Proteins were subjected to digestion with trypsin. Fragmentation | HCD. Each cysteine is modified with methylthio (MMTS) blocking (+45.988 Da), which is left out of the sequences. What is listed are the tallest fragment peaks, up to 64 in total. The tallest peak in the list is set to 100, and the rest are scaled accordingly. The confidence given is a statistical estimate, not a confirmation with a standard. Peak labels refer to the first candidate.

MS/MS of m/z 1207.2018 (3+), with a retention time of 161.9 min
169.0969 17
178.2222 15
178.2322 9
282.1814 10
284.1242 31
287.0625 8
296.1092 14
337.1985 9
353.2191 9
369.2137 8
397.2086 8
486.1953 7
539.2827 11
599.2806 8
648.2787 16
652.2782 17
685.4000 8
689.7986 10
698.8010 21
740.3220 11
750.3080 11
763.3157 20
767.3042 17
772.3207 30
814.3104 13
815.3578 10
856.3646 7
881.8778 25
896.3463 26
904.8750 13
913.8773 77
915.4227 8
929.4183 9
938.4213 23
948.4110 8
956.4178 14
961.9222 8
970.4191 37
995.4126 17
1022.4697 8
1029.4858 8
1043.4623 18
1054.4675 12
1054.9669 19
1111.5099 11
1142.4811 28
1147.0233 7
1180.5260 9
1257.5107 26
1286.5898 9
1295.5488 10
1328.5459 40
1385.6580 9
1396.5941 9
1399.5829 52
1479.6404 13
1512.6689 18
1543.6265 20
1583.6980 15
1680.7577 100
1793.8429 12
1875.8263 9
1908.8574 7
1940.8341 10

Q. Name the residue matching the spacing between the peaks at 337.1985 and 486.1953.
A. The spacing comes out at 148.9968. That corresponds to cysteine (C) with methylthio (MMTS) blocking, residue mass 148.9969.

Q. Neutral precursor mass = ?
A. 3618.584 Da = 3 × (m/z − 1.00728).

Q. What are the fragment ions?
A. y2 +CK at 296.1092; y5 +QEV at 652.2782; y6 +D at 767.3042; y7 +E at 896.3463; y8 +V at 995.4126; y9 +F at 1142.4811; y10 +D at 1257.5107; y11 +A at 1328.5459; y12 +A at 1399.5829; y13 +I at 1512.6689; y14 +A at 1583.6980; y15 +P at 1680.7577; y16 +L at 1793.8429; y17 +D at 1908.8574; b3 +KAH at 337.1985; b4 +C at 486.1953; b5 +L at 599.2806; b7 +SE at 815.3578; b9 +VE at 1043.4623; b10 +H at 1180.5260; b11 +D at 1295.5488; b11++ at 648.2787; b12 +T at 1396.5941; b12++ at 698.8010; b13 +M(+15.99) at 1543.6265; b13++ at 772.3207; b15++ +PA at 856.3646; b16++ +D at 913.8773; b17++ +L at 970.4191; b19++ +PA at 1054.4675; b12-H2O++ at 689.7986; b13-CH4SO at 1479.6404; b13-H2O++ at 763.3157; b16-H2O++ at 904.8750; b17-CH4SO at 1875.8263; internal PA at 169.0969; internal LPA at 282.1814; internal PAD at 284.1242; internal HC at 287.0625; internal PAIA at 353.2191; internal PADL at 397.2086; internal PAIAAD at 539.2827; b19++ isotope at 1054.9669

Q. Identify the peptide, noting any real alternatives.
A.
  KAHCLSEVEHDTM(+15.99)PADLPAIAADFVEDQEVCK (99%)